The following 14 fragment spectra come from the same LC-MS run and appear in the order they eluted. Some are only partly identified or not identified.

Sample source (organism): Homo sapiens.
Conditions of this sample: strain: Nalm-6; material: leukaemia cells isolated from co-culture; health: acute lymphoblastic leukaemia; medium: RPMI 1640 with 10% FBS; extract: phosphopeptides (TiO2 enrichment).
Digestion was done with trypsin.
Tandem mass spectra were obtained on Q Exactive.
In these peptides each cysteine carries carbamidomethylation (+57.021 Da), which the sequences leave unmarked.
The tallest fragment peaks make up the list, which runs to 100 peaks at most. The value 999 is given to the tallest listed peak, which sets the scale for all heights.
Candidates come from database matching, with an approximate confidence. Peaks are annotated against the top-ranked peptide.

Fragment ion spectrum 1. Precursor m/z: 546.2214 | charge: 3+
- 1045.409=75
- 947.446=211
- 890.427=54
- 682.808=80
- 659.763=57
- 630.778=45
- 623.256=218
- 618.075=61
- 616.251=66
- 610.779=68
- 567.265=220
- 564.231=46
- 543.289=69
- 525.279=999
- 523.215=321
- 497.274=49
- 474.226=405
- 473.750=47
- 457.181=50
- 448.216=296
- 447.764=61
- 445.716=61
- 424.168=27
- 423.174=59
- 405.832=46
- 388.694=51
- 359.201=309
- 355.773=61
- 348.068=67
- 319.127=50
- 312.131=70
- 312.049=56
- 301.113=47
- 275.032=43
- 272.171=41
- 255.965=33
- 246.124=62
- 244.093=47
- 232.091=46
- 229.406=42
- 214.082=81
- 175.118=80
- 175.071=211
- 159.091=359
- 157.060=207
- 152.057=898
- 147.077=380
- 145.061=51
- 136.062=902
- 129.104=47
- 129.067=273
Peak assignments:
- y1, 175.118
- y3, 359.201
- y5, 623.256
- y5²⁺, 312.131
- y10, 1045.409
- y10²⁺, 523.215
- y11²⁺, 616.251
- y12²⁺, 659.763
- b2, 175.071
- b4, 319.127
- y5-H3PO4, 525.279
- y8-H3PO4²⁺, 388.694
- y9-H3PO4, 890.427
- y9-H3PO4²⁺, 445.716
- y10-H3PO4, 947.446
- y10-H3PO4²⁺, 474.226
- y11-H3PO4²⁺, 567.265
- y12-H3PO4²⁺, 610.779
- y14-H3PO4²⁺, 682.808
- b2-H2O, 157.060
- b3-H2O, 244.093
- b4-H2O, 301.113
- a2, 147.077
- int SG, 145.061
- int SSG-H2O, 214.082
- int SSG, 232.091
- imm W, 159.091
Peptide call: SSSGSWGNGGHPS[+79.9663]PSR, confident, 98%
Precursor mass error: -0.2 ppm
Order taken from the database: S3-G4, G7-H11, P12-S13, P14-S15

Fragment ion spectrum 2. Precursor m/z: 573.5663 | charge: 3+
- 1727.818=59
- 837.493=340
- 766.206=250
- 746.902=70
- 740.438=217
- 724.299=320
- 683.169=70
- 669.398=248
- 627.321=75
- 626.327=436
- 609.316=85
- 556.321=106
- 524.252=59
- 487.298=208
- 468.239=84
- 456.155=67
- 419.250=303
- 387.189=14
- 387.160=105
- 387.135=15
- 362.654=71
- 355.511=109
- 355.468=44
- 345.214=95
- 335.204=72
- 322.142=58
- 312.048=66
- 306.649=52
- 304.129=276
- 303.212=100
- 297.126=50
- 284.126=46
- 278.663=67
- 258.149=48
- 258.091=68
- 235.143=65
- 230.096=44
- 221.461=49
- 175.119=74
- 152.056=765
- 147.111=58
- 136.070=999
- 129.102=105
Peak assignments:
- y1, 175.119
- y2, 303.212
- y4, 487.298
- y8²⁺, 468.239
- b2, 258.091
- b5, 683.169
- y4-H2O²⁺, 235.143
- y5-H3PO4, 556.321
- y5-H3PO4²⁺, 278.663
- y6-H3PO4, 669.398
- y6-H3PO4²⁺, 335.204
- y7-H3PO4, 740.438
- y8-H3PO4, 837.493
- y8-H3PO4²⁺, 419.250
- b4-H3PO4, 456.155
- b6-H2O, 766.206
- a2, 230.096
Peptide call: PCS[+79.9663]EETPAIS[+79.9663]PSKR, fairly confident, 90%; else PCSEET[+79.9663]PAIS[+79.9663]PSKR, doubtful, 10%
Localization is not certain.
Precursor mass error: -0.8 ppm
Order taken from the database: P1-C2, S3-E5, P7-S10, P11-S12

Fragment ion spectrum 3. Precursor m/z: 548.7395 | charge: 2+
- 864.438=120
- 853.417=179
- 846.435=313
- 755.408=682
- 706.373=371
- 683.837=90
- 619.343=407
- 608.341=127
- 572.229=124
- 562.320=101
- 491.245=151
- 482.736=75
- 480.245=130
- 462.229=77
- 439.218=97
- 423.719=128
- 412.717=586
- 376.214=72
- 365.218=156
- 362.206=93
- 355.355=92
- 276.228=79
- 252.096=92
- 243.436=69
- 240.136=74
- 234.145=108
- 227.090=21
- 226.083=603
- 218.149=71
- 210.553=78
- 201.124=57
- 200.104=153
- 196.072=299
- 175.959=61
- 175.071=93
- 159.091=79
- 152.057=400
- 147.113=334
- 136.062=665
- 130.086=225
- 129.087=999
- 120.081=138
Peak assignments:
- y1, 147.113
- y2, 218.149
- y3, 365.218
- y4, 480.245
- y5, 608.341
- y6, 755.408
- b2, 175.071
- y1-NH3, 130.086
- y2-NH3, 201.124
- y7-H3PO4²⁺, 412.717
- imm F, 120.081
Peptide call: SSS[+79.9663]FKDFAK, fairly confident, 95%
Precursor mass error: +0.6 ppm
Order taken from the database: none

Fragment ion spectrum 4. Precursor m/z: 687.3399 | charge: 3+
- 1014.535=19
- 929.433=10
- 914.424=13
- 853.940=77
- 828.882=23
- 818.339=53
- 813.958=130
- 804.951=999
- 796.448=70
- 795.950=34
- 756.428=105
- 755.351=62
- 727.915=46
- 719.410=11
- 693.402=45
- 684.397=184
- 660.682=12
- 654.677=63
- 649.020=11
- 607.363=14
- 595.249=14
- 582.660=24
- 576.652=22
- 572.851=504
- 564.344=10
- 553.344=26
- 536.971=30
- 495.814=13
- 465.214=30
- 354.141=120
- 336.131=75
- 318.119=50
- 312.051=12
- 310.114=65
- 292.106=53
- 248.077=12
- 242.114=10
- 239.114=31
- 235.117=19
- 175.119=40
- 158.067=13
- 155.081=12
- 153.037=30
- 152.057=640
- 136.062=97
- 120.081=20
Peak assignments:
- y1, 175.119
- y5, 553.344
- y9²⁺, 495.814
- y11²⁺, 572.851
- y17²⁺, 853.940
- b3, 354.141
- b6, 595.249
- y12-H3PO4²⁺, 607.363
- y14-H3PO4²⁺, 684.397
- y15-H3PO4²⁺, 727.915
- y16-H3PO4²⁺, 756.428
- y17-H3PO4²⁺, 804.951
- b3-H2O, 336.131
- b9-H3PO4, 818.339
- precursor-H3PO4³⁺, 654.677
- int PG, 155.081
- int HP, 235.117
- int TH, 239.114
- int PGS, 242.114
Peptide call: DTHPGSPGS[+79.9663]PGPALRPLPAR, fairly confident, 90%
Precursor mass error: -1.1 ppm
Order taken from the database: D1-H3, P4-S6, P7-S9, P10-G11, P12-R15, P16-A19

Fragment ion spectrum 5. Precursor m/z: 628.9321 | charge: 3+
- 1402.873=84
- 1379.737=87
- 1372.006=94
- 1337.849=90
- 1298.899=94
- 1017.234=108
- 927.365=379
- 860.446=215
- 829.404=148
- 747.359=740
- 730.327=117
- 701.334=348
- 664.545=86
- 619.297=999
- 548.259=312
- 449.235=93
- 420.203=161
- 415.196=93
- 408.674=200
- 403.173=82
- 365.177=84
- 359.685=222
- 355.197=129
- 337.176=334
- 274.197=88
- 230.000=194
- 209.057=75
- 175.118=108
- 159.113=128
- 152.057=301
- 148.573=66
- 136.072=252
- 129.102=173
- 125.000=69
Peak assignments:
- y1, 175.118
- y3, 420.203
- y4, 548.259
- y5, 619.297
- y6, 747.359
- y7, 860.446
- y3-NH3, 403.173
- y6-NH3, 730.327
- b8-H3PO4, 927.365
Peptide call: S[+79.9663]VSRGS[+79.9663]YQLQAQMNR, doubtful, 25%; else S[+79.9663]VS[+79.9663]RGSYQLQAQMNR, doubtful, 20%; else S[+79.9663]VSRGSY[+79.9663]QLQAQMNR, doubtful, 15%; else SVS[+79.9663]RGS[+79.9663]YQLQAQMNR, doubtful, 15%
Localization is not certain.

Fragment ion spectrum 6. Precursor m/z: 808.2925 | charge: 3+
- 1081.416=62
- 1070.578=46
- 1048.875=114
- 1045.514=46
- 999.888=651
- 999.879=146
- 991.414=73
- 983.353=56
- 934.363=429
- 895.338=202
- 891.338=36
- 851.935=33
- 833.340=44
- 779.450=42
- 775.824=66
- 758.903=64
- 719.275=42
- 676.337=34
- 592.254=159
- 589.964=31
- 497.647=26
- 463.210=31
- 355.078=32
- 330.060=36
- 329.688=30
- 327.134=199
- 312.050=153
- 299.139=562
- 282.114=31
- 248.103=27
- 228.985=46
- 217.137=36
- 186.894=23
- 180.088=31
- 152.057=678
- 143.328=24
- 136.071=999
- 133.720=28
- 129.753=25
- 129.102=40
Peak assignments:
- y3, 463.210
- y4, 592.254
- y7, 895.338
- y16²⁺, 983.353
- y17²⁺, 1048.875
- b2, 327.134
- y12-H3PO4²⁺, 719.275
- y13-H3PO4²⁺, 775.824
- y14-H3PO4²⁺, 833.340
- y16-H3PO4²⁺, 934.363
- y17-H3PO4²⁺, 999.879
- y18-H3PO4²⁺, 1081.416
- a2, 299.139
Peptide call: YYMSDDISRDS[+79.9663]DGMDEQCR, tentative, 60%; else YYMSDDIS[+79.9663]RDSDGMDEQCR, tentative, 40%
Localization is not certain.

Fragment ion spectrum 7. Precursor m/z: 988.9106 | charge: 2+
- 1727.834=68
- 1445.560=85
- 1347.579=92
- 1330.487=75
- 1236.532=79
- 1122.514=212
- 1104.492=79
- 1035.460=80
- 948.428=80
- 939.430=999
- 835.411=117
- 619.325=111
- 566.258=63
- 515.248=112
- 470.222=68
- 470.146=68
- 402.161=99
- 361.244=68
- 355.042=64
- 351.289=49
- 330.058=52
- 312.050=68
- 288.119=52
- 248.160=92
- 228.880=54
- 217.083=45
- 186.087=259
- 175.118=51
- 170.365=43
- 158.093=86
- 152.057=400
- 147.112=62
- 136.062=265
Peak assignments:
- y1, 147.112
- y2, 248.160
- y3, 361.244
- y5, 619.325
- y7, 835.411
- b2, 186.087
- b4, 402.161
- b5, 515.248
- y8-H2O, 948.428
- y9-H3PO4, 1035.460
- y11-H3PO4, 1236.532
- y12-NH3, 1445.560
- a2, 158.093
- int ATD, 288.119
Peptide call: NATDLQNSS[+79.9663]MSEEELTK, tentative, 50%; else NATDLQNSSMS[+79.9663]EEELTK, doubtful, 35%; else NATDLQNS[+79.9663]SMSEEELTK, doubtful, 10%
Localization is not certain.

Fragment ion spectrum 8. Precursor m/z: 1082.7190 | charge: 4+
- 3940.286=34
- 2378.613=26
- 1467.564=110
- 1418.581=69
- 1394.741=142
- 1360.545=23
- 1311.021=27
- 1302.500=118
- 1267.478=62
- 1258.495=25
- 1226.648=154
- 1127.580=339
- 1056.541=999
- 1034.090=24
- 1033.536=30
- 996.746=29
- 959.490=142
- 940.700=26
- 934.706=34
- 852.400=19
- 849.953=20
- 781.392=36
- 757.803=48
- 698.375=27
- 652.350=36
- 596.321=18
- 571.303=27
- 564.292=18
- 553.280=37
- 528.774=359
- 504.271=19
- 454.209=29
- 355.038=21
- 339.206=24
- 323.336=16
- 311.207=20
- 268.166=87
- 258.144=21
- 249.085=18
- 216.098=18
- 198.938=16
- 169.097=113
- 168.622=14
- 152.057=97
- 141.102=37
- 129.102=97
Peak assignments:
- y4, 504.271
- y8, 959.490
- y9, 1056.541
- y9²⁺, 528.774
- y10, 1127.580
- y10²⁺, 564.292
- y11, 1226.648
- y13, 1394.741
- b5, 571.303
- b23²⁺, 1267.478
- b26³⁺, 940.700
- b27²⁺, 1467.564
- y1-H2O, 129.102
- y2-H2O, 258.144
- b23-H2O²⁺, 1258.495
- b25-H3PO4²⁺, 1311.021
- b27-H3PO4²⁺, 1418.581
- int PA-CO, 141.102
- int PA, 169.097
- int NT, 216.098
- int PAV, 268.166
- int PAVA, 339.206
- int PPCVV, 553.280
- int PPCVVV, 652.350
Peptide call: VKLDDDSDDDEESKEGQES[+79.9663]SSSAANTNPAVAPPCVVVEEK, doubtful, 15%; else VKLDDDSDDDEESKEGQESS[+79.9663]SSAANTNPAVAPPCVVVEEK, doubtful, 15%; else VKLDDDSDDDEESKEGQESSS[+79.9663]SAANTNPAVAPPCVVVEEK, doubtful, 15%; else VKLDDDSDDDEES[+79.9663]KEGQESSSSAANTNPAVAPPCVVVEEK, doubtful, 15%
Localization is not certain.

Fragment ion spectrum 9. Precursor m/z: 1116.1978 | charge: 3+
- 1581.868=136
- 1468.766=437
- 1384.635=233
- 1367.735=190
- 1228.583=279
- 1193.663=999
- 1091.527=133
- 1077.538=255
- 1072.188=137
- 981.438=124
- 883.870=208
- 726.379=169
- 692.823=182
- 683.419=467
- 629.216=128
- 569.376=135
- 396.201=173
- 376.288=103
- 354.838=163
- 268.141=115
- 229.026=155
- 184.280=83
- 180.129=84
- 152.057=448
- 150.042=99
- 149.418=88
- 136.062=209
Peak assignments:
- y5, 569.376
- y6, 683.419
- y11, 1193.663
- y13, 1367.735
- y14, 1468.766
- y15, 1581.868
- b2, 268.141
- b3, 396.201
- b10, 1091.527
- b11, 1228.583
- y14-NH3²⁺, 726.379
- b13-H3PO4, 1384.635
- b13-H3PO4²⁺, 692.823
- b18-H2O²⁺, 981.438
Peptide call: [-17.0265]-QRQPPGTQQSHSS[+79.9663]PGEITSSPQGLDNPALLR, leaning, 65%; else [-17.0265]-QRQPPGTQQSHS[+79.9663]SPGEITSSPQGLDNPALLR, doubtful, 20%
Localization is not certain.

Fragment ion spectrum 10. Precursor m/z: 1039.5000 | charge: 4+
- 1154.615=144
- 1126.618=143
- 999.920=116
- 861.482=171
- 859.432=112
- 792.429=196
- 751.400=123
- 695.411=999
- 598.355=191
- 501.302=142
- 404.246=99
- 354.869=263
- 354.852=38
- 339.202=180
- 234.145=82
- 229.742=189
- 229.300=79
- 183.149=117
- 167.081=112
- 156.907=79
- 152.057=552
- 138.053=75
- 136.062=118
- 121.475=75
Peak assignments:
- y2, 234.145
- y4, 404.246
- y5, 501.302
- y6, 598.355
- y7, 695.411
- y7-H2O²⁺, 339.202
- y9-H3PO4, 861.482
Peptide call: VTPLQSPIDKPSDSLSIGNGDNSQQISNSDTPS[+79.9663]PPPGLSK, tentative, 45%; else VTPLQSPIDKPSDSLSIGNGDNSQQISNSDT[+79.9663]PSPPPGLSK, doubtful, 5%
Localization is not certain.

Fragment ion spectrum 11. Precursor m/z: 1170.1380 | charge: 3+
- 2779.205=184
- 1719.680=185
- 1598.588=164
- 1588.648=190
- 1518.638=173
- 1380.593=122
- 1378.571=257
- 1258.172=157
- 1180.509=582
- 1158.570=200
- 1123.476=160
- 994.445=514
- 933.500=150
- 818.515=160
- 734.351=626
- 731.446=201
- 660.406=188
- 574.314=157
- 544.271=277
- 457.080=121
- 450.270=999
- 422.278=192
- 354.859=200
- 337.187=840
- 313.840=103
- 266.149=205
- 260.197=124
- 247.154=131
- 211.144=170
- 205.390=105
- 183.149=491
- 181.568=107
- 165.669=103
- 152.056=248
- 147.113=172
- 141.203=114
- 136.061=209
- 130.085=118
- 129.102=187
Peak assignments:
- y1, 147.113
- y2, 260.197
- y5, 574.314
- y6, 734.351
- y8, 994.445
- y9, 1123.476
- y10, 1180.509
- b2, 211.144
- b5, 450.270
- b7, 660.406
- b8, 731.446
- b10, 933.500
- y1-H2O, 129.102
- y1-NH3, 130.085
- y12-H3PO4, 1378.571
- b12-H2O, 1158.570
- a2, 183.149
- a5, 422.278
- int PPA, 266.149
- int PPAA, 337.187
Peptide call: LPPAAPIADSENNNSTMAS[+79.9663]AS[+79.9663]EGEMECGQELK, doubtful, 30%; else LPPAAPIADSENNNS[+79.9663]TMASAS[+79.9663]EGEMECGQELK, doubtful, 20%; else LPPAAPIADSENNNST[+79.9663]MASAS[+79.9663]EGEMECGQELK, doubtful, 15%; else LPPAAPIADS[+79.9663]ENNNSTMASAS[+79.9663]EGEMECGQELK, doubtful, 10%
Localization is not certain.

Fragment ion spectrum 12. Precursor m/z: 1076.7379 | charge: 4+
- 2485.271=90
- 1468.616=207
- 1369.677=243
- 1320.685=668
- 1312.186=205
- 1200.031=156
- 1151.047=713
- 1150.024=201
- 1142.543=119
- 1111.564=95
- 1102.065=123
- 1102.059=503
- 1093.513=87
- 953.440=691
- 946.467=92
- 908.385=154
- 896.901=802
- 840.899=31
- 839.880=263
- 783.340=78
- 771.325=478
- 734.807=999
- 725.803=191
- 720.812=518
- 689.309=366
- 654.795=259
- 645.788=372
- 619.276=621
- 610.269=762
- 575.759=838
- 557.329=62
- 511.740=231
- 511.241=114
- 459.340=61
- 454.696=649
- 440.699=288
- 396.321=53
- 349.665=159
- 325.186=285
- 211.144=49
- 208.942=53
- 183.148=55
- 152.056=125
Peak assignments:
- y20²⁺, 1200.031
- b7, 771.325
- b8, 908.385
- b8²⁺, 454.696
- b9²⁺, 511.241
- b10²⁺, 575.759
- b11²⁺, 619.276
- b12²⁺, 654.795
- b13, 1468.616
- b13²⁺, 734.807
- b14²⁺, 783.340
- b15²⁺, 839.880
- b16²⁺, 896.901
- b17²⁺, 953.440
- y20-H3PO4²⁺, 1151.047
- y24-H3PO4²⁺, 1369.677
- b11-H2O²⁺, 610.269
- b12-H2O²⁺, 645.788
- b13-H2O²⁺, 725.803
- int PL-CO, 183.148
- int PL, 211.144
- int PLN, 325.186
Peptide call: DREGPTDHLESACPLNLPLQNNHTAADMYLS[+79.9663]PVRS[+79.9663]PK, tentative, 50%; else DREGPTDHLESACPLNLPLQNNHTAADMY[+79.9663]LSPVRS[+79.9663]PK, doubtful, 15%; else DREGPTDHLESACPLNLPLQNNHTAADMY[+79.9663]LS[+79.9663]PVRSPK, doubtful, 10%; else DREGPTDHLESACPLNLPLQNNHT[+79.9663]AADMYLSPVRS[+79.9663]PK, doubtful, 5%
Localization is not certain.

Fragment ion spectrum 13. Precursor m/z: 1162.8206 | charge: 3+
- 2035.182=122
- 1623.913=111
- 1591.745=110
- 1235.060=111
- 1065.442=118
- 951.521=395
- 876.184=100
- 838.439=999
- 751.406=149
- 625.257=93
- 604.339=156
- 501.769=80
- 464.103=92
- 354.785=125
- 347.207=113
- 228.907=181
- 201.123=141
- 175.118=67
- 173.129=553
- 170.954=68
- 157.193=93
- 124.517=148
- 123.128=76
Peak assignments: none
Peptide call: unknown

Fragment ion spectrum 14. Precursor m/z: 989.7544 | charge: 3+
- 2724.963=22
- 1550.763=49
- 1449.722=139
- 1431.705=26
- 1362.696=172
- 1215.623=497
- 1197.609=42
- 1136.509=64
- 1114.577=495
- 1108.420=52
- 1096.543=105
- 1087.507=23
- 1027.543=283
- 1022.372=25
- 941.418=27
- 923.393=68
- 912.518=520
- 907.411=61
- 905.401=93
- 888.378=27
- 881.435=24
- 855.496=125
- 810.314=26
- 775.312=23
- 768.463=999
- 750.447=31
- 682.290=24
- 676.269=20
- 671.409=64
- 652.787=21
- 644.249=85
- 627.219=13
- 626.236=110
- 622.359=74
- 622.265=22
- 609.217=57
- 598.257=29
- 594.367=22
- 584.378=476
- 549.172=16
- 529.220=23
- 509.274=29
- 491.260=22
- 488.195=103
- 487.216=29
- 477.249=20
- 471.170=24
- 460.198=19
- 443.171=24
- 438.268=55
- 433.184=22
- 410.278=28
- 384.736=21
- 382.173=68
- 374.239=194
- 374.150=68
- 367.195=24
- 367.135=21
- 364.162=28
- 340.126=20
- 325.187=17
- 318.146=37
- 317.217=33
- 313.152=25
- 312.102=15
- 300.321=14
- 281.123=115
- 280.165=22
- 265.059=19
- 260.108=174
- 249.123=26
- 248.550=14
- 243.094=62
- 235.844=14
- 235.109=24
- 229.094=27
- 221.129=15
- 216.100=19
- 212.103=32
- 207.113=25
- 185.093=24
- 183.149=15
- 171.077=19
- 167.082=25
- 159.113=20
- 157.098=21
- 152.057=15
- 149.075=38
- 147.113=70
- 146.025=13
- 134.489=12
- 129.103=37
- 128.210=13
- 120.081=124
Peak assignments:
- y1, 147.113
- y3, 317.217
- y3²⁺, 159.113
- y4, 374.239
- y6, 584.378
- y7, 671.409
- y8, 768.463
- y8²⁺, 384.736
- y9, 855.496
- y10, 912.518
- y11, 1027.543
- y12, 1114.577
- y13, 1215.623
- y14, 1362.696
- y15, 1449.722
- y16, 1550.763
- y18²⁺, 881.435
- b2, 260.108
- b3, 374.150
- b4, 488.195
- y1-H2O, 129.103
- y8-H2O, 750.447
- y13-H2O, 1197.609
- y15-H2O, 1431.705
- b4-NH3, 471.170
- b6-H3PO4, 644.249
- b9-H3PO4, 941.418
- b9-NH3, 1022.372
- b10-H3PO4, 1108.420
- a4, 460.198
- int PS-CO, 157.098
- int PS-H2O, 167.082
- int PS, 185.093
- int SF-CO, 207.113
- int PN, 212.103
- int NT, 216.100
- int FT-CO, 221.129
- int NN, 229.094
- int SF, 235.109
- int FT, 249.123
- int S[+79.9663]P, 265.059
- int PNT, 313.152
- int PLGG, 325.187
- int PLGGI, 438.268
- int PSPLGG, 509.274
- int PSIS[+79.9663]PN, 676.269
- imm F, 120.081
Peptide call: MQNNSS[+79.9663]PSIS[+79.9663]PNTSFTSDGSPSPLGGIK, leaning, 75%; else MQNNS[+79.9663]SPSIS[+79.9663]PNTSFTSDGSPSPLGGIK, doubtful, 15%; else MQNNSSPS[+79.9663]IS[+79.9663]PNTSFTSDGSPSPLGGIK, doubtful, 5%
Localization is not certain.